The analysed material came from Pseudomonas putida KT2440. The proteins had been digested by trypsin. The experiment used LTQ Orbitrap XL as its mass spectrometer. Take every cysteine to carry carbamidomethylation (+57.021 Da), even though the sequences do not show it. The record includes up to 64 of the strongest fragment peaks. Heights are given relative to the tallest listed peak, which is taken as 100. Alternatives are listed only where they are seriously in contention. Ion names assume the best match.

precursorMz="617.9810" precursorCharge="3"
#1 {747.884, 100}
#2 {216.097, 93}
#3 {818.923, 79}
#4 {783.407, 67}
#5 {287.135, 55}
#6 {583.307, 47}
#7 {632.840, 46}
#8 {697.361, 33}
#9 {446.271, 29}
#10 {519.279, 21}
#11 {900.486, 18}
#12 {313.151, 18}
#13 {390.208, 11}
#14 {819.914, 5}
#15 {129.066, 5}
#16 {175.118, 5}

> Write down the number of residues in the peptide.
19 residues.

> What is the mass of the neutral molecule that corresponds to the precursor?
Take the m/z, subtract 1.00728, multiply what remains by 3, and you get 1850.921 Da.

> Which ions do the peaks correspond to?
175.118 y1 +R
446.271 y4 +GTL
900.486 y9
519.279 y10++ +H
583.307 y12++ +GA
632.840 y13++ +V
697.361 y14++ +E
747.884 y15++ +T
783.407 y16++ +A
818.923 y17++ +A
216.097 b2 +TN
287.135 b3 +A
129.066 int GA

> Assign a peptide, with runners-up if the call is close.
TNAATEVGAHGGPKDGTLR
Confidence: 0.99

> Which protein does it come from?
Outer membrane protein H1 (oprH, Q88NM2), residues 168 to 186.

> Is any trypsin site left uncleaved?
The enzyme failed to cut after K14, giving a count of 1.